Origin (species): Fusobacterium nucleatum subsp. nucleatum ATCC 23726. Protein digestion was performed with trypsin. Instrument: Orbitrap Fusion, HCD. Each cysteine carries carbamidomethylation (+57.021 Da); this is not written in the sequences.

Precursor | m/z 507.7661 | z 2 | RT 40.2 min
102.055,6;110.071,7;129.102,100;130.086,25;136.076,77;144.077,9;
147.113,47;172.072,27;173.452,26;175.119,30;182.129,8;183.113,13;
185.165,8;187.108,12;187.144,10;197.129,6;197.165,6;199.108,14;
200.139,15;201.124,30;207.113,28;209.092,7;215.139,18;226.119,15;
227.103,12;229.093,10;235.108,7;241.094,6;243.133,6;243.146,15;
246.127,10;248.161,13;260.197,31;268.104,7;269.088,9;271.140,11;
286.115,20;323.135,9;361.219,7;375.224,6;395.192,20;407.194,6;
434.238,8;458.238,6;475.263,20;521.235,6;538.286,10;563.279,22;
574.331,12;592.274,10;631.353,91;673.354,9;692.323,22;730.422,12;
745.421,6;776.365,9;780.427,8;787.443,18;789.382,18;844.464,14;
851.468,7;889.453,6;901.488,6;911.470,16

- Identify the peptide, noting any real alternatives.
  YANKYDLK
Est. probability: 99%

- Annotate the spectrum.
  y1 +K = 147.113, y2 +L = 260.197, y3 +D = 375.224, y4 +Y = 538.286, y6 +NK = 780.427, y7 +A = 851.468, b2 +YA = 235.108, y1-H2O = 129.102, y1-NH3 = 130.086, a2 = 207.113, KYD internal = 407.194, NKYD internal = 521.235, imm Y = 136.076
Another precursor seems to contribute: NGGGVGVNVSR, charge 2, m/z 508.27; its peaks: b2 = 172.072, y1 = 175.119, b3 = 229.093, b4 = 286.115, y3 = 361.219, y4 = 475.263, y5 = 574.331, y6 = 631.353, y7 = 730.422, y8 = 787.443, y9 = 844.464, y10 = 901.488